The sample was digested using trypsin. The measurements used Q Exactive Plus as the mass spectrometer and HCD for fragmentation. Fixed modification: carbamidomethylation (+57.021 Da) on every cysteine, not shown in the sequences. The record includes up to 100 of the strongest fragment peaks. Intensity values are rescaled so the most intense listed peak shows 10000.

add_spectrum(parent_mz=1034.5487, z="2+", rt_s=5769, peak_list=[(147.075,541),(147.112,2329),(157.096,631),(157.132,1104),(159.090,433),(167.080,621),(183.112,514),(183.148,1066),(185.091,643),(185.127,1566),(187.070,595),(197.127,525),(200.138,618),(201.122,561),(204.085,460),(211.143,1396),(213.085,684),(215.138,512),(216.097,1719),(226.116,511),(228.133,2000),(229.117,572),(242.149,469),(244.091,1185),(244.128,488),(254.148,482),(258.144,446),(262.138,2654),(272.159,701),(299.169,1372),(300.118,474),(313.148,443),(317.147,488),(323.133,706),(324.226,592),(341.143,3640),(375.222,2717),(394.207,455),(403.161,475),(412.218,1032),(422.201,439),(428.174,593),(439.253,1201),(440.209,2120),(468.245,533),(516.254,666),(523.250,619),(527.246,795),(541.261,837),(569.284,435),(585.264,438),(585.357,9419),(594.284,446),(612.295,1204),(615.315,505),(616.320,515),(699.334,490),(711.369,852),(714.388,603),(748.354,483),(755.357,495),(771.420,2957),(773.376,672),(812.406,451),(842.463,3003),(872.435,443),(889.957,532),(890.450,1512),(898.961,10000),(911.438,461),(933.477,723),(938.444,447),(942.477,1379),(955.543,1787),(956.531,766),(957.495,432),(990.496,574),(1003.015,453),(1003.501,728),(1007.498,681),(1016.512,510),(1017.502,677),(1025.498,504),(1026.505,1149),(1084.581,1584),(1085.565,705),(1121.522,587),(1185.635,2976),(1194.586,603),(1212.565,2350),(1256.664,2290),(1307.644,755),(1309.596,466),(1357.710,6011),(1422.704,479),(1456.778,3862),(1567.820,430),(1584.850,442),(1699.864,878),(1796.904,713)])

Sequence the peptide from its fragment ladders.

Charge 2+ and m/z 1034.5487 put the neutral mass of the precursor at 2067.083 Da.

y ions in order from the C-terminus, measured from water plus a proton (19.018):
y1 147.112: +128.094 = K
y2 262.138: +115.026 = D
y3 375.222: +113.084 = L/I
y5 585.357: +210.135 = a gap, perhaps L/I + P
y? 771.420: +186.063 = a gap, perhaps W, or A + D, or E + G
y? 842.463: +71.043 = A
y? 955.543: +113.080 = L/I
y? 1084.581: +129.038 = E
y? 1185.635: +101.054 = T
y? 1256.664: +71.029 = A
y? 1357.710: +101.046 = T
y? 1456.778: +99.068 = V
y? 1584.850: +128.072 = Q
y? 1699.864: +115.014 = D
y? 1796.904: +97.040 = P
What is left from the last y ion to MH+: 271.19 = an open gap

b fragments, read from the N-terminus, starting with one proton (1.007):
b2 185.127: +184.120 = a gap, perhaps A + L/I
b3 272.159: +87.032 = S
b? 612.295: +340.136 = an open gap
b? 711.369: +99.074 = V
b? 812.406: +101.037 = T

Result: [gap 184.120]SPDQVTATELA[gap 186.063][gap 210.135]LDK, incomplete where a mass is shown. I and L are not distinguished.

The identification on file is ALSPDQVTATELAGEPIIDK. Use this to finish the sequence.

- AL: calculated 184.121, observed 184.120
- GE: calculated 186.064, observed 186.063
- PI: calculated 210.137, observed 210.135
The whole peptide comes to 2067.074 Da, against 2067.083 measured.

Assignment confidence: 99%
Fragment annotation: 898.961 -> y17++, 585.357 -> y5+, 1357.710 -> y13+, 1456.778 -> y14+, 341.143 -> internal PDQ, 842.463 -> y8+, 1185.635 -> y11+, 771.420 -> y7+, 375.222 -> y3+, 262.138 -> y2+, 147.112 -> y1+, 1256.664 -> y12+, 440.209 -> internal PDQV, 228.133 -> internal QV, 955.543 -> y9+, 216.097 -> internal DQ-CO, 1084.581 -> y10+, 185.127 -> b2+, 890.450 -> y17-NH3++, 211.143 -> internal PI, 942.477 -> y18++, 612.295 -> b6+, 439.253 -> internal PIID, 244.091 -> internal DQ, 157.132 -> a2+, 183.148 -> internal PI-CO, 1699.864 -> y16+, 711.369 -> b7+, 541.261 -> internal PDQVT, 933.477 -> y18-H2O++, 1796.904 -> y17+, 272.159 -> b3+, 213.085 -> internal PD, 185.091 -> internal SP, 157.096 -> internal SP-CO, 167.080 -> internal SP-H2O, 200.138 -> internal QV-CO, 187.070 -> internal GE, 428.174 -> internal SPDQ, 324.226 -> internal PII, 990.496 -> y19-NH3++, 229.117 -> internal ID, 201.122 -> internal LS, 889.957 -> y17-H2O++, 183.112 -> internal LS-H2O, 244.128 -> y2-H2O+, 254.148 -> b3-H2O+, 300.118 -> internal SPD, 242.149 -> internal LAG, 812.406 -> b8+, 594.284 -> b6-H2O+, 1584.850 -> y15+, 1567.820 -> y15-NH3+